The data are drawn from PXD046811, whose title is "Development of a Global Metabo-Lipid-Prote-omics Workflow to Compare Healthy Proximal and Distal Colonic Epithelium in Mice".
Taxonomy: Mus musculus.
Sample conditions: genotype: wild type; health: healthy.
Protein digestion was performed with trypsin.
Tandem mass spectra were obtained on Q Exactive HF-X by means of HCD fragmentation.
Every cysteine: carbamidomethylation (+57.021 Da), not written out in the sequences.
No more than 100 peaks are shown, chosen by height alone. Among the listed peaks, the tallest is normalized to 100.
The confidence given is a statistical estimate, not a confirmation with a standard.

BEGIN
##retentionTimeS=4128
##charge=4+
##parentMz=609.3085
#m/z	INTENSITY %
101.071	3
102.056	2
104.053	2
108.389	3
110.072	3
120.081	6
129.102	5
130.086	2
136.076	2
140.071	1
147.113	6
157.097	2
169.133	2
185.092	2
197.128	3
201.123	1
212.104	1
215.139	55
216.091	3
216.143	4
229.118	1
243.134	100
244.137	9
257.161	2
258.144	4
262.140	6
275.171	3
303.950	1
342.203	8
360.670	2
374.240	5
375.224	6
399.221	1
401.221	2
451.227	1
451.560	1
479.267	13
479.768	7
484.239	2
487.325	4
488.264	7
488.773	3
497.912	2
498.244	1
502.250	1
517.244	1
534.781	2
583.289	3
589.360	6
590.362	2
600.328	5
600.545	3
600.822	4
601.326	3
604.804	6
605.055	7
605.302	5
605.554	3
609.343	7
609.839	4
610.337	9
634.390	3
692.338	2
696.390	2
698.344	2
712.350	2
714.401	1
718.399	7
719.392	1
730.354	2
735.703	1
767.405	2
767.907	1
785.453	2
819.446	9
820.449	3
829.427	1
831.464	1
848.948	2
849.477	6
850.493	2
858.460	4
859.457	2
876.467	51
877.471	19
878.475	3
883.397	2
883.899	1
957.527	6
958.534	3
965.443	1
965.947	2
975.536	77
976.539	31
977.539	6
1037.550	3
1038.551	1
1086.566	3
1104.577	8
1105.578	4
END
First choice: QTLEEHYGDKPVGMGGTFIVQK (high, 99%)
Modified residues: none
Formula: C108H168N28O34S
Explained intensity: 15%
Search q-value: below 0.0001
Precursor neutral mass: 2433.205 Da
Order taken from the database: Q1-T2, L3-H6, G8-V12, G13-M14, G15-T17
Marked peaks: 101.071 -> a(1) | 102.056 -> immonium E | 104.053 -> immonium M | 110.072 -> immonium H | 120.081 -> immonium F | 129.102 -> y(1)-H2O | 130.086 -> y(1)-NH3 | 136.076 -> immonium Y | 147.113 -> y(1) | 212.104 -> b(2)-H2O | 257.161 -> y(2)-H2O | 258.144 -> y(2)-NH3 | 275.171 -> y(2) | 360.670 -> b(6)-H2O++ | 374.240 -> y(3) | 487.325 -> y(4) | 604.804 -> precursor-H2O++++ | 605.055 -> precursor-NH3++++ | 605.302 -> precursor-NH3++++ iso1 | 605.554 -> precursor-NH3++++ iso2 | 634.390 -> y(5) | 735.703 -> y(20)+++ | 767.405 -> y(15)++ | 767.907 -> y(15)++ iso1 | 831.464 -> y(8)-H2O | 848.948 -> y(16)++ | 849.477 -> y(8) | 883.397 -> b(7)-H2O | 965.443 -> b(18)-H2O++ | 965.947 -> b(18)-H2O++ iso1 | 1037.550 -> y(10) | 1038.551 -> y(10) iso1